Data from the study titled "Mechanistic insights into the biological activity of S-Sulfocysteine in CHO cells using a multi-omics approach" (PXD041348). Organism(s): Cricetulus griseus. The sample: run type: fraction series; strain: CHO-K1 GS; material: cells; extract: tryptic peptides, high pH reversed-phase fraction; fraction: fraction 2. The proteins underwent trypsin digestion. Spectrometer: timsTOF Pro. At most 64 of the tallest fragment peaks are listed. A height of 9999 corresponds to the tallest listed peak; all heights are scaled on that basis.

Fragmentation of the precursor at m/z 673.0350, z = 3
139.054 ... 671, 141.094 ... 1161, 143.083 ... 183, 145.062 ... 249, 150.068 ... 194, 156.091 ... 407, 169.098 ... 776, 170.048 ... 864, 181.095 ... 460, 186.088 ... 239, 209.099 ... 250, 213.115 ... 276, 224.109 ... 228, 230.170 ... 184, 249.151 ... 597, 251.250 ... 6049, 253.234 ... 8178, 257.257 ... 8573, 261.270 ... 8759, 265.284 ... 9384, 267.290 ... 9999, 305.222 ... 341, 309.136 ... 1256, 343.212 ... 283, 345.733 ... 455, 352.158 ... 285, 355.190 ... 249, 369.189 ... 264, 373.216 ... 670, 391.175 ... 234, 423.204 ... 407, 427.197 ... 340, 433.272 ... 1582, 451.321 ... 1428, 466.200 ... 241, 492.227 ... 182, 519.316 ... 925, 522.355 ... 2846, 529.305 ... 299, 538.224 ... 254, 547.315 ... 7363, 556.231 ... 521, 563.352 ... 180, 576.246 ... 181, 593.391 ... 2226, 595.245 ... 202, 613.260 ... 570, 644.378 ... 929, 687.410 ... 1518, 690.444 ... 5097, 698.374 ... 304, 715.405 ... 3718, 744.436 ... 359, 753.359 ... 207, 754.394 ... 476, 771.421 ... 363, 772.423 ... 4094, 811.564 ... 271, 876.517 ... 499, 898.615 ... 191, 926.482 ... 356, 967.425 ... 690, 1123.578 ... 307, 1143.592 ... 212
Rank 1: [+304.2071]-QNPAGPGSGAGEPAAK[+304.2071]
Match probability: 99%
Precursor mass error: -2.7 ppm; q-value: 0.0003; From protein: PRKC apoptosis WT1 regulator protein isoform X2 (Pawr, A0A8C2LVC2)
Explained peaks: y1 451.321 | y2 522.355 | y3 593.391 | y4 690.444 | y4(2+) 345.733 | y6 876.517 | b1 433.272 | b2 547.315 | b3 644.378 | b4 715.405 | b5 772.423 | b2-H2O 529.305 | b4-NH3 698.374 | b10-H2O 1123.578 | a2 519.316 | a4 687.410 | a5 744.436 | int(GAG) 186.088